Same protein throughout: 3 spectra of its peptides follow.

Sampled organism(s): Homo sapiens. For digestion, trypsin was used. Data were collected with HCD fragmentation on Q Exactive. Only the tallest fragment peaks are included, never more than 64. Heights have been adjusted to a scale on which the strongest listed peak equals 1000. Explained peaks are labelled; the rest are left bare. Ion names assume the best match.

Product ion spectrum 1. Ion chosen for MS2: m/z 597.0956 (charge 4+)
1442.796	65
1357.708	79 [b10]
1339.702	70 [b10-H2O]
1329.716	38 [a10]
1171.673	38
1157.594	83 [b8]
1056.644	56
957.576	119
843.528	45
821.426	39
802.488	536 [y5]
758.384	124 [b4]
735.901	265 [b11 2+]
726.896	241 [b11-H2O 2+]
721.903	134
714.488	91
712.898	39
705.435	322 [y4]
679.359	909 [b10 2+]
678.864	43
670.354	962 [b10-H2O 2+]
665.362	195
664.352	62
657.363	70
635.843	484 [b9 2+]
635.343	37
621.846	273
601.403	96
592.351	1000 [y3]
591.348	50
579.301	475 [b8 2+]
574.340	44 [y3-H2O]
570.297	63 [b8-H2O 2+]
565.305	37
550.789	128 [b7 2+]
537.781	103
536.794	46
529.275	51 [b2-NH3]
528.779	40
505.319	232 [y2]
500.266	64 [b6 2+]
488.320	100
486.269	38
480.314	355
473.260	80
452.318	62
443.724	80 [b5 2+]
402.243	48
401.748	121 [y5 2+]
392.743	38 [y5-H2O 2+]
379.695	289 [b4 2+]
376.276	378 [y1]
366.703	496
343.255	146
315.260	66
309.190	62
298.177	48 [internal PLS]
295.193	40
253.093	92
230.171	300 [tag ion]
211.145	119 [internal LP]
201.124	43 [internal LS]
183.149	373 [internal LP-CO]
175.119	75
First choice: [+229.1629]-C[+57.0215]RPDQLTGLSLLPLSEK[+229.1629] (99%)

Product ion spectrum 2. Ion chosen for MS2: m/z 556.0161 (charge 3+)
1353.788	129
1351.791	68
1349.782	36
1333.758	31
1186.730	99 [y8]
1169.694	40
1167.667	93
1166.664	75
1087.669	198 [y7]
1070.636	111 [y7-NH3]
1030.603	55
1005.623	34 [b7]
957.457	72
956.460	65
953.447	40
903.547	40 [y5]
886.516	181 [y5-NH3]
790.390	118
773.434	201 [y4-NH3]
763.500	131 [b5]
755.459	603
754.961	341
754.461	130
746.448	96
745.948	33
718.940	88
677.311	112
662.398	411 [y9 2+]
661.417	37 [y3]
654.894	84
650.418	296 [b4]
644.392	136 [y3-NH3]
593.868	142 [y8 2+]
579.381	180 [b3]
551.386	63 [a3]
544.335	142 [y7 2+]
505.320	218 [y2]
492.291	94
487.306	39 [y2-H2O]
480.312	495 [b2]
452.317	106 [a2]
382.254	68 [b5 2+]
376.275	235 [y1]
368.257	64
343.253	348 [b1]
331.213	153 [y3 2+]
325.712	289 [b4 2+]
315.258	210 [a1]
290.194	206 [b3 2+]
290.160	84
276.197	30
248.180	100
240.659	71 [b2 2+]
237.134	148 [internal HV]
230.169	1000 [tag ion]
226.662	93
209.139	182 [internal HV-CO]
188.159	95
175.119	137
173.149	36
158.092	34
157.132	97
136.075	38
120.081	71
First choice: [+229.1629]-LHVAILEREK[+229.1629] (99%)

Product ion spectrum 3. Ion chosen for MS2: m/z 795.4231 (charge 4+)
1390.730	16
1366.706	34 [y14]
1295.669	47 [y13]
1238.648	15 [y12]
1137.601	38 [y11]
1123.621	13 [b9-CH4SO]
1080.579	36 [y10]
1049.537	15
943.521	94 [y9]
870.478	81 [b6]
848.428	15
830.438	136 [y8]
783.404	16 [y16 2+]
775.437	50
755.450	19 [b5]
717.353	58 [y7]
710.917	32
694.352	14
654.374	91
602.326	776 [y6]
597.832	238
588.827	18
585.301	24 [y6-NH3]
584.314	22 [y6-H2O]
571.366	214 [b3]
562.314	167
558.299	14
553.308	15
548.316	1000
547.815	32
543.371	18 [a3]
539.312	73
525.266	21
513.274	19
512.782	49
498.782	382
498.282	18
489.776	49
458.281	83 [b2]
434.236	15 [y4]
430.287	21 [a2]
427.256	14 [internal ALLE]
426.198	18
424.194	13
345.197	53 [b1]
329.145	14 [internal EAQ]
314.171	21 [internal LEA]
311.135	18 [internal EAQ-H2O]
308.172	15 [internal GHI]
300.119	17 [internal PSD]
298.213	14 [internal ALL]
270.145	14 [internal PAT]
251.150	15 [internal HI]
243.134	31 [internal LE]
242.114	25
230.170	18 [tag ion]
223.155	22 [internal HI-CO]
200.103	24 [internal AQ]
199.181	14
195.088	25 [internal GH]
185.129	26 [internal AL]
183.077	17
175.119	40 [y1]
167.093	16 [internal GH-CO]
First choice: [+229.1629]-DLLPSDM[+15.9949]AVALLEAQAGTGHIIDPATSAR (99%)

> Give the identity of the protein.
Plectin (PLEC, Q15149).